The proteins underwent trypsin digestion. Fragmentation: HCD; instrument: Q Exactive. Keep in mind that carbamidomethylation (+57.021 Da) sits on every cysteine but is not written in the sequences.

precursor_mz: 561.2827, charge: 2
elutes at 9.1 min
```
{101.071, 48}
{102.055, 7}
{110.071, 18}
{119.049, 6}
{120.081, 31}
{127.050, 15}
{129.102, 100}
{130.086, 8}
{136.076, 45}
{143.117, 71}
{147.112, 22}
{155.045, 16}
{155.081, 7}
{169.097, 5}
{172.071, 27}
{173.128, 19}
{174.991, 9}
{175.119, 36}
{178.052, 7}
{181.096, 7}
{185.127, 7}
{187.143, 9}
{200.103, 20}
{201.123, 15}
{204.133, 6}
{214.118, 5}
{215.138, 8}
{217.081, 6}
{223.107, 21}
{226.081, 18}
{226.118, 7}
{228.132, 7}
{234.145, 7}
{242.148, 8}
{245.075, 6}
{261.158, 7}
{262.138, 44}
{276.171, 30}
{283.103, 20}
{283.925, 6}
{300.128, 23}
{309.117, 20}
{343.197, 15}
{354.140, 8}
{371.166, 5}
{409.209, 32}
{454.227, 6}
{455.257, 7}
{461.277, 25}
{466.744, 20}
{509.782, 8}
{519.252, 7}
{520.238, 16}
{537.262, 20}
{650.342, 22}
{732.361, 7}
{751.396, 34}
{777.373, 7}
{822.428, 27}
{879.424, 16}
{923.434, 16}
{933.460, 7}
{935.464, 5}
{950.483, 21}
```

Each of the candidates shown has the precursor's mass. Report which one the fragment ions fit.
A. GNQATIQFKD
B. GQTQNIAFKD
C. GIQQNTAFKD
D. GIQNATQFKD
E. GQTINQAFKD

A; GNQATIQFKD. How many b and y ions does each candidate match? 10 for A, 2 for B, 2 for C, 3 for D and 2 for E.

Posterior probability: 99%
Peak annotations:
  101.07 Q immonium
  120.08 F immonium
  155.05 b2-NH3
  172.07 b2
  262.14 y2
  283.10 b3-NH3
  300.13 b3
  343.20 int. TIQ
  354.14 b4-NH3
  371.17 b4
  409.21 y3
  466.74 y8-H2O++
  519.25 y4-H2O
  520.24 y4-NH3
  537.26 y4
  650.34 y5
  751.40 y6
  822.43 y7
  933.46 y8-NH3
  950.48 y8